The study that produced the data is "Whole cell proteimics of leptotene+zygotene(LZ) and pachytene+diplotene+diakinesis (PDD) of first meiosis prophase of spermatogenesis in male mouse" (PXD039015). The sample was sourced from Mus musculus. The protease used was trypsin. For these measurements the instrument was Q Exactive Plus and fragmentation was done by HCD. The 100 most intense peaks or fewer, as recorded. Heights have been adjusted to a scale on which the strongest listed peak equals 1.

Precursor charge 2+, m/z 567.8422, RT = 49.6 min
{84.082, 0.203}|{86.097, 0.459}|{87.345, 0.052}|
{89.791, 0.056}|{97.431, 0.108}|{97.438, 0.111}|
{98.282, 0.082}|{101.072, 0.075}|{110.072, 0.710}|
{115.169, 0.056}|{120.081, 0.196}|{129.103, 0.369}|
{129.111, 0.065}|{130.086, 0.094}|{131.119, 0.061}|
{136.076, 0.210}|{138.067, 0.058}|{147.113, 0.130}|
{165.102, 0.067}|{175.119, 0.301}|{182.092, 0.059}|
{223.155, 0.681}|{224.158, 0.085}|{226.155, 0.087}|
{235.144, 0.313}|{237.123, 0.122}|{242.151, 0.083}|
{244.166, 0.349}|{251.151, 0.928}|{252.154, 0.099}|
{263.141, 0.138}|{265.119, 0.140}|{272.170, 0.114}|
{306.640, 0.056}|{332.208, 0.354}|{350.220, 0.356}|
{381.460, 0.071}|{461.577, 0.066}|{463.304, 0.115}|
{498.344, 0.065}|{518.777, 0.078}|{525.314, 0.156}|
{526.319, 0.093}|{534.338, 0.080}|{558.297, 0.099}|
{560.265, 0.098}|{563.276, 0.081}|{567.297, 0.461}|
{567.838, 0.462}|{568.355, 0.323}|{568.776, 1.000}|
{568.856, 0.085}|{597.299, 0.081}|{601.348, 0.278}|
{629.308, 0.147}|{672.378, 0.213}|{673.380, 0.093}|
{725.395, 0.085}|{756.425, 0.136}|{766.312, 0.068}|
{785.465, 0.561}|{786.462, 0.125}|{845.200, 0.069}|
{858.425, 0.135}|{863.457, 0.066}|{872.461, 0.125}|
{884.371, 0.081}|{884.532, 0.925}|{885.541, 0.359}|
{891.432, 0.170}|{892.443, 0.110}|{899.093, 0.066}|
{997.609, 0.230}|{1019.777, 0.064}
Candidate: HLVLAGGSKPR
Confidence in the match: 99%
Elemental formula: C50H87N17O13
Monoisotopic mass: 1133.6669 Da
Error: +2.6 ppm
Cleavages seen: 7 of 10
Source protein: Transcription elongation factor SPT5 (Supt5h, O55201)
Residues: 640-650
Measured neutral mass: 1133.670 Da
Stretches of unproven order: G6-K9
Assignments: 84.082 [imm. K-NH3], 86.097 [imm. L/I], 110.072 [imm. H], 175.119 [y(1)], 223.155 [a(2)], 224.158 [a(2) M+1], 226.155 [int(KP)], 242.151 [int(LAG)], 251.151 [b(2)], 252.154 [b(2) M+1], 272.170 [y(2)], 332.208 [b(3)-H2O], 350.220 [b(3)], 463.304 [b(4)], 534.338 [b(5)], 567.838 [prec 2+], 601.348 [y(6)], 672.378 [y(7)], 673.380 [y(7) M+1], 785.465 [y(8)], 786.462 [y(8) M+1], 884.532 [y(9)], 885.541 [y(9) M+1], 997.609 [y(10)]
Probably co-isolated: VYFKDTHPK/2 at m/z 567.80, with 147.113 [y(1)], 244.166 [y(2)], 263.141 [b(2)], 597.299 [y(5)], 725.395 [y(6)], 872.461 [y(7)], 891.432 [b(7)]